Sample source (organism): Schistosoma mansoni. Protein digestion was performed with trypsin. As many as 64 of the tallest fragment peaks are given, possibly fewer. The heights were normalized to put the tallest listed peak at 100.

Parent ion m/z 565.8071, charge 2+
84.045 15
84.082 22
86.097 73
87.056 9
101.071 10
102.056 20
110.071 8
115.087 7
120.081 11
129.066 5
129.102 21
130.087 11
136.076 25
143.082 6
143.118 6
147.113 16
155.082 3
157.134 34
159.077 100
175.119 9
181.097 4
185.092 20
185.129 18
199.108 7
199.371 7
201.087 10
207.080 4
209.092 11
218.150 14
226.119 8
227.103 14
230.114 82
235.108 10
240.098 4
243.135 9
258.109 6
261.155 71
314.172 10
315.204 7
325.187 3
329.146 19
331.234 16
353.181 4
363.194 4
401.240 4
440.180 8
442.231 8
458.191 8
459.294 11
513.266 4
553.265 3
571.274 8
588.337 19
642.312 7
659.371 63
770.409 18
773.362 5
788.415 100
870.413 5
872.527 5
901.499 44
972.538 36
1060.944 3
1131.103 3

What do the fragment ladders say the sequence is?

The precursor is at m/z 565.8071, its charge is 2+, and its neutral mass is 1129.600 Da.

The y-ion series, read from the C-terminus, with a start of 19.018 (water plus a proton):
y1 147.113: +128.095 = K
y2 218.150: +71.037 = A
y3 331.234: +113.084 = L/I
y4 459.294: +128.060 = Q
y5 588.337: +129.043 = E
y6 659.371: +71.034 = A
y7 788.415: +129.044 = E
y8 901.499: +113.084 = L/I
y9 972.538: +71.039 = A
Difference between MH+ and the last y ion: 158.07 = maybe A + S, or G + T; order not shown

b series, N-terminal residue first, counted from a proton (1.007):
b2 159.077: +158.070 = maybe A + S, or G + T; order not shown
b3 230.114: +71.037 = A

Sequence with mass gaps: <158.070>ALEAEQLAK. L is written for L/I.

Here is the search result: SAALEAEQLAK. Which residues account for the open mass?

158.070 Da is SA, whose residues add up to 158.069.
The whole peptide comes to 1129.598 Da, against 1129.600 measured.

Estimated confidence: 0.99
Peak labels: y1+ at 147.113, y2+ at 218.150, y3+ at 331.234, y4+ at 459.294, y5+ at 588.337, y6+ at 659.371, y7+ at 788.415, y8+ at 901.499, y9+ at 972.538, b2+ at 159.077, b3+ at 230.114, y1-H2O+ at 129.102, y1-NH3+ at 130.087, y7-H2O+ at 770.409, b4-H2O+ at 325.187, internal-AA-CO at 115.087, internal-AA at 143.082, internal-AL-CO at 157.134, internal-AL at 185.129, internal-EA at 201.087, internal-EQ-H2O at 240.098, internal-LE at 243.135, internal-EQ at 258.109, internal-ALE at 314.172, internal-AEQ at 329.146, internal-AEQL at 442.231, internal-EAEQ at 458.191, imm. E-H2O at 84.045, imm. K-NH3 at 84.082, imm. L/I at 86.097, imm. Q at 101.071, imm. E at 102.056